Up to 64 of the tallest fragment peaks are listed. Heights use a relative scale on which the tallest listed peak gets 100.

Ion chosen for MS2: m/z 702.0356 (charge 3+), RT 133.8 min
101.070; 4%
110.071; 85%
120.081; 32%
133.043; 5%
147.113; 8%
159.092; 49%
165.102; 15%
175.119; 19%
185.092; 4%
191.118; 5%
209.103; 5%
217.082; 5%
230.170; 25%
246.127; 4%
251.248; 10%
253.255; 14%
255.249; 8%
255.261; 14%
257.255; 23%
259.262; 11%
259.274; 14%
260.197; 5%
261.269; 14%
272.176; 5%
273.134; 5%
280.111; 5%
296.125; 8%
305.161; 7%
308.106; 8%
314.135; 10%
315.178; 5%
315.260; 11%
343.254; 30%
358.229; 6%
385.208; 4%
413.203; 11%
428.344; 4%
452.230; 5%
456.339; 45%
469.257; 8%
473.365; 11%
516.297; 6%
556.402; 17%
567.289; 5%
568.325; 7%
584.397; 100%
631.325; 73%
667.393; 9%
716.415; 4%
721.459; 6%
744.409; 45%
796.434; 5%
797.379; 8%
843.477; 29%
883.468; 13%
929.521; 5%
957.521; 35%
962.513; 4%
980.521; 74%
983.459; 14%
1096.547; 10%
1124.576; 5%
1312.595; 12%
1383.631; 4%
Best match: [TMT6plex]-LLQHAGC[Carbamidomethyl]DPSEVVFFR
Probability: 0.99
Modifications: a TMT 6/10/11-plex tag on the N-terminus and carbamidomethylation on C7; Formula: C92[13C]4H147N24[15N]O26S; Calculated monoisotopic mass: 2103.0774 Da; Error: +3.6 ppm; Explained intensity: 55%; Cleavages seen: 12 of 15; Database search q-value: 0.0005; Protein match: Nucleoside phosphorylase domain-containing protein (MGAL_10B038876, A0A8B6CR65); Protein positions: 62-77; Species: Mytilus galloprovincialis
Fragment ions:
ion	m/z
imm(Q)	101.070
imm(H)	110.071
imm(F)	120.081
imm(C(cam))	133.043
y1	175.119
internal PS	185.092
internal HA	209.103
internal SE	217.082
whole tag	230.170
internal PSE-H2O	296.125
y2-NH3	305.161
internal PSE	314.135
a1	315.260
b1	343.254
internal PSEV	413.203
a2	428.344
y3-NH3	452.230
b2	456.339
y3	469.257
a3	556.402
y4	568.325
b3	584.397
y5	667.393
b4	721.459
y6	796.434
y7	883.468
y8-H2O	962.513
y8	980.521
b8	1124.576
y11	1312.595
y12	1383.631

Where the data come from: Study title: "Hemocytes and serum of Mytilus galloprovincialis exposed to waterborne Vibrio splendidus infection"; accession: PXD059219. Organism of origin: Mytilus galloprovincialis. The sample: run type: fraction series; material: hemocytes; tmt mix: 5 control and 5 Vibrio splendidus infected pools; fraction: high pH fraction 6. The digest was prepared with trypsin. Run on LTQ Orbitrap Elite.